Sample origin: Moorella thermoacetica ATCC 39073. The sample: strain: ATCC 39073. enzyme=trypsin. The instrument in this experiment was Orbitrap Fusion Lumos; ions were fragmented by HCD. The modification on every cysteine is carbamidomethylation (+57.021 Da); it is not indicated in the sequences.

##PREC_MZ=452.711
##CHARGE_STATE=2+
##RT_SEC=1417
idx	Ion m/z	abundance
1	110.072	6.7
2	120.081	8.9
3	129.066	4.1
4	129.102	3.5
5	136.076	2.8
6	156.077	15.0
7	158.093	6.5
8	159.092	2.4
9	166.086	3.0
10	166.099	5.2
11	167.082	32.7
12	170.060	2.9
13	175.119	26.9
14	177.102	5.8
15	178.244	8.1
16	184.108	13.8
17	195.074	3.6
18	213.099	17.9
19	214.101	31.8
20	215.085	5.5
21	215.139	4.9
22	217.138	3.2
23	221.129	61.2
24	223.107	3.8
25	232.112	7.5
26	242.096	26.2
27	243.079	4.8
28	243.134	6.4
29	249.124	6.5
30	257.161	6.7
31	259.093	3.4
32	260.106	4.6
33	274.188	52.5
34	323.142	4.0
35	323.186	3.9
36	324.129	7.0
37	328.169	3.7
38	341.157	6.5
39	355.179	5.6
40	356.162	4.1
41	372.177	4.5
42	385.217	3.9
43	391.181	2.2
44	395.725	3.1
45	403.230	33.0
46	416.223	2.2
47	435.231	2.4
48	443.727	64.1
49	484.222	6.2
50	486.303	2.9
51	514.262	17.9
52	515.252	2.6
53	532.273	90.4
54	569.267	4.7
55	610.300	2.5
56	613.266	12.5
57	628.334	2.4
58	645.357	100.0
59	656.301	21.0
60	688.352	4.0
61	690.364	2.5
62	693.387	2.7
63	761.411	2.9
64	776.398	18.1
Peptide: TFSDIQGH
Assignment confidence: 0.75
Alternative assignments: none found
Peak labels:
- 110.07: immonium H
- 120.08: immonium F
- 156.08: y(1)
- 213.10: y(2)
- 221.13: a(2)
- 249.12: b(2)
- 324.13: y(3)-NH3
- 341.16: y(3)
- 569.27: y(5)
- 656.30: y(6)